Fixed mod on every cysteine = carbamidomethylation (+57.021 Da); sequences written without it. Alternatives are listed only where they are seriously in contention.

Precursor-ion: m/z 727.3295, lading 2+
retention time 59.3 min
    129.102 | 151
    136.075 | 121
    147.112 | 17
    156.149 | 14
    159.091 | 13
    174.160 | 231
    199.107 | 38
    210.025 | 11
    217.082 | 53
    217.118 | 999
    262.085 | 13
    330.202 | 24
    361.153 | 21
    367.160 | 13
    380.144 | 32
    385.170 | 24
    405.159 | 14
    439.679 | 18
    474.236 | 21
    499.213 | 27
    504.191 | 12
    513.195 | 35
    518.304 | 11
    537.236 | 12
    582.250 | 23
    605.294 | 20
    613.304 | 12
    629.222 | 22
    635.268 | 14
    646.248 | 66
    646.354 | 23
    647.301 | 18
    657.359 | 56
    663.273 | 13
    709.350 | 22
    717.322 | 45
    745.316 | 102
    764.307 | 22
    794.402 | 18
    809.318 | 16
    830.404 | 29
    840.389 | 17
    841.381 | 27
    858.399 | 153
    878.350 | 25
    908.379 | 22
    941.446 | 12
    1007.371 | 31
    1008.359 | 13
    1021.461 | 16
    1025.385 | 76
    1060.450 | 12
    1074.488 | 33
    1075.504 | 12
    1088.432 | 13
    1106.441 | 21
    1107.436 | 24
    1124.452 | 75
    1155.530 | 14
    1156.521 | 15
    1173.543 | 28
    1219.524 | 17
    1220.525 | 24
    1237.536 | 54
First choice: TDYPGTENM(+15.99)VIPT
P(correct): 0.99
Modifications: oxidation on M9 | Calculated monoisotopic mass: 1452.6443 Da | Mass error: +0.1 ppm | Bonds covered: 8 of 12 | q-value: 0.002 | From protein: Secreted beta-glucosidase SUN41 (SUN41, Q59NP5) | Species: Candida albicans
Peak annotations: 136.075 [imm. Y], 199.107 [y2-H2O], 217.082 [b2], 217.118 [y2], 262.085 [NM(+15.99) internal], 330.202 [y3], 361.153 [NM(+15.99)V internal], 380.144 [b3], 385.170 [PGTE internal], 474.236 [NM(+15.99)VI internal], 499.213 [PGTEN internal], 635.268 [b6], 646.248 [PGTENM(+15.99) internal], 764.307 [b7], 878.350 [b8], 1007.371 [b9-H2O], 1008.359 [b9-NH3], 1025.385 [b9], 1060.450 [b10-CH4SO], 1106.441 [b10-H2O], 1107.436 [b10-NH3], 1124.452 [b10], 1173.543 [b11-CH4SO], 1219.524 [b11-H2O], 1220.525 [b11-H2O isotope], 1237.536 [b11]

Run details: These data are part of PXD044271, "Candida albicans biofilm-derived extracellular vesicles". Sampled organism(s): Candida albicans. Sample details: strain: SC5314; material: biofilm-derived extracellular vesicles; medium: RPMI 1640 with HEPES; time: 48 h biofilm growth. Peptides were generated by digestion with trypsin. Instrument: Q Exactive HF.